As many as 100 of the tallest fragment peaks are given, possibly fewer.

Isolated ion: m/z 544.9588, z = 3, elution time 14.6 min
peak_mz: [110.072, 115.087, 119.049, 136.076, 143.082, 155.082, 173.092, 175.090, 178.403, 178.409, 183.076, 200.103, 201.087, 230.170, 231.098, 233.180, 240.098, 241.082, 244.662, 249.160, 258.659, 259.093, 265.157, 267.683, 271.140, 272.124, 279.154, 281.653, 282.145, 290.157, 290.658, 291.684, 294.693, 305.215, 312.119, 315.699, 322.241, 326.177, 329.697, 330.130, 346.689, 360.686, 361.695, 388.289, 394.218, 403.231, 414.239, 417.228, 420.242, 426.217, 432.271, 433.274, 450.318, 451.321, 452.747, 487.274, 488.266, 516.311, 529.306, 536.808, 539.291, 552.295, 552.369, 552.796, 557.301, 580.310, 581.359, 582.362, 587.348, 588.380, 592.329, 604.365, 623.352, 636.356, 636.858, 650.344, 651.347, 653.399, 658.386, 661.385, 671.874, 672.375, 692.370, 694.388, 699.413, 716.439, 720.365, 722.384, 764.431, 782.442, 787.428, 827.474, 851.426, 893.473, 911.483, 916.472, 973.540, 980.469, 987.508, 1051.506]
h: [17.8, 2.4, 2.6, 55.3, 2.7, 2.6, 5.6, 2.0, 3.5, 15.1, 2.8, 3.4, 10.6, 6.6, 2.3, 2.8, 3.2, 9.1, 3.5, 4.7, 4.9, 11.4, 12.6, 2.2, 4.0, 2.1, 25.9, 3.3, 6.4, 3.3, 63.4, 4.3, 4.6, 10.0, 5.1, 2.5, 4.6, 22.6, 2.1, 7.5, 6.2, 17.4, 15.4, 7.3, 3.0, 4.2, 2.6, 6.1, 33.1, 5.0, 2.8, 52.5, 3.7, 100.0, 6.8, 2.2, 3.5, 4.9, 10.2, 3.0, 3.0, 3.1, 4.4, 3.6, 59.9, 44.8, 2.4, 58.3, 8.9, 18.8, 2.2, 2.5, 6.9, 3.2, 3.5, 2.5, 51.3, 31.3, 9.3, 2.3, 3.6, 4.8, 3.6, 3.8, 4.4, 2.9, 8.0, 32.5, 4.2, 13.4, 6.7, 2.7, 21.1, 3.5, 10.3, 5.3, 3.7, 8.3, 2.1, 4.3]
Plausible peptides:
1) [TMTpro]-QM[Oxidation]AAEEAMK[TMTpro] (confident, 99%)
Molecular formula: C56[13C]14H119N13[15N]4O22S2 | Calculated monoisotopic mass: 1631.8508 Da | Matched intensity: 50% | Bond coverage: 8 of 8 | Protein: Double-stranded RNA-specific adenosine deaminase (ADAR, P55265) | Protein's organism: Homo sapiens | Measured neutral mass: 1631.855 Da | Order not fixed by the main ion series: none
Identified fragments:
- 451.321: y1
- 582.362: y2
- 433.274: b1
- 651.347: b3
- 580.310: b2
- 722.384: b4
- 653.399: y3
- 851.426: b5
- 782.442: y4
- 259.093: int(EE)
- 201.087: int(AE)
- 911.483: y5
- 305.215: cleaved tag
- 658.386: b4-CH4SO
- 241.082: int(EE-H2O)
- 587.348: b3-CH4SO
- 980.469: b6
- 330.130: int(AEE)
- 623.352: a3
- 787.428: b5-CH4SO
- 173.092: int(AE-CO)
- 916.472: b6-CH4SO
- 312.119: int(AEE-H2O)
- 516.311: b2-CH4SO
- 1051.506: b7
- 291.684: y2++
- 764.431: y4-H2O
- 694.388: a4
- 893.473: y5-H2O
- 183.076: int(AE-H2O)
- 143.082: int(AA)
- 115.087: int(AA-CO)
- 231.098: int(EE-CO)
- 272.124: int(AAE)
- 987.508: b7-CH4SO

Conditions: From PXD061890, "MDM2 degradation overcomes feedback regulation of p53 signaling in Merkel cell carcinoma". The sample derives from Homo sapiens. Digestion was done with trypsin. Setup: Orbitrap Fusion Lumos, HCD.